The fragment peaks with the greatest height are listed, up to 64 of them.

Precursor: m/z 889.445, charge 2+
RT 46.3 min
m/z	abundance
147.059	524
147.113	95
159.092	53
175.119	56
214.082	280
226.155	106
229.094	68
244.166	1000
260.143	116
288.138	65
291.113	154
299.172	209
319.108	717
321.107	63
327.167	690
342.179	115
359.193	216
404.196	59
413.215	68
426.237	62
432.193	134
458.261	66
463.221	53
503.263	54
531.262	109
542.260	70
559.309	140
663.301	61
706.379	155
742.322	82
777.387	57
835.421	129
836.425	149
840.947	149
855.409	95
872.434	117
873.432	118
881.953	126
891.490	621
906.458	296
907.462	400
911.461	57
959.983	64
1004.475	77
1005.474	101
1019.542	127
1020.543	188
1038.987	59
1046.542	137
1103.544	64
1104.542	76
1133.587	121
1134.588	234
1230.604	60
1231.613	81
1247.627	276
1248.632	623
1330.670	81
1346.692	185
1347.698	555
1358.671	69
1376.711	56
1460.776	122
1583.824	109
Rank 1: SGC(+71.04)IVNNLAEFTVDPK (0.75)
Fragment ions: y(2) at 244.166 | b(3) at 319.108 | y(8) at 906.458 | y(11) at 1247.627 | y(3) at 359.193 | int(NLA) at 299.172 | y(12) at 1346.692 | y(6) at 706.379 | a(3) at 291.113 | y(5) at 559.309 | b(4) at 432.193 | y(7) at 835.421 | y(9) at 1019.542 | y(10) at 1133.587 | b(8) isotope at 873.432 | b(8) at 872.434 | int(NNL) at 342.179 | b(5) at 531.262 | y(2)-H2O at 226.155 | y(1) at 147.113 | b(8)-NH3 at 855.409 | b(7)-NH3 at 742.322 | y(11)-NH3 isotope at 1231.613 | int(NNLA) at 413.215 | y(4) at 458.261 | y(11)-NH3 at 1230.604 | a(4) at 404.196 | a(5) at 503.263 | int(FTVD) at 463.221

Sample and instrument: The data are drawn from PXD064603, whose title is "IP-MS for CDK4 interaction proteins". Taxon: Homo sapiens. Recorded for this sample: strain: HEK-293T; material: cells; genotype: Flag empty vector; treatment: anti-Flag immunoprecipitation; time: 48 h after transfection; extract: Flag M2-agarose pull-down, SDS-PAGE. Proteins were proteolysed with trypsin. Measured on Orbitrap Fusion Lumos (HCD).